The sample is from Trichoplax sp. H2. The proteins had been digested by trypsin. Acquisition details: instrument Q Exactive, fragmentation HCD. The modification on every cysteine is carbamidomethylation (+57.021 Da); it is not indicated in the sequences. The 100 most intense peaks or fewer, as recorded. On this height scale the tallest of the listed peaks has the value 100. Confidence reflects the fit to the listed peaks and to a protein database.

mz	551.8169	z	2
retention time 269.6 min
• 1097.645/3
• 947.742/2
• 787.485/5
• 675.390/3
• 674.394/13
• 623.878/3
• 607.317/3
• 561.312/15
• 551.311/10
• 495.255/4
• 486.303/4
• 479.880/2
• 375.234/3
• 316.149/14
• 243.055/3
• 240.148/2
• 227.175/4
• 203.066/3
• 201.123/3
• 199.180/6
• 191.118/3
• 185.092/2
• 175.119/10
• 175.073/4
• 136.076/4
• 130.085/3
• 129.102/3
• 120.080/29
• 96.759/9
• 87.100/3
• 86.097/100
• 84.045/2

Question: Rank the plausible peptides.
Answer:
#1 SDILLWVTR - 0.99

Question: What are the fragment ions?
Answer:
- immonium L/I, 86.10
- y(4), 561.31
- b(3), 316.15
- y(5), 674.39
- y(1), 175.12
- int IL-CO, 199.18
- y(6), 787.49
- int IL, 227.18
- a(2), 175.07
- immonium L/I 13C, 87.10
- y(3), 375.23
- int VT, 201.12
- b(2), 203.07

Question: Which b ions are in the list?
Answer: b2 and b3.

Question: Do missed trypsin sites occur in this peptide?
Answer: None were missed.

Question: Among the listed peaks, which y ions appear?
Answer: y1, y3, y4, y5 and y6.

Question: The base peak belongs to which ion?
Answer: That peak, m/z 86.097, is immonium L/I: the immonium ion of leucine or isoleucine.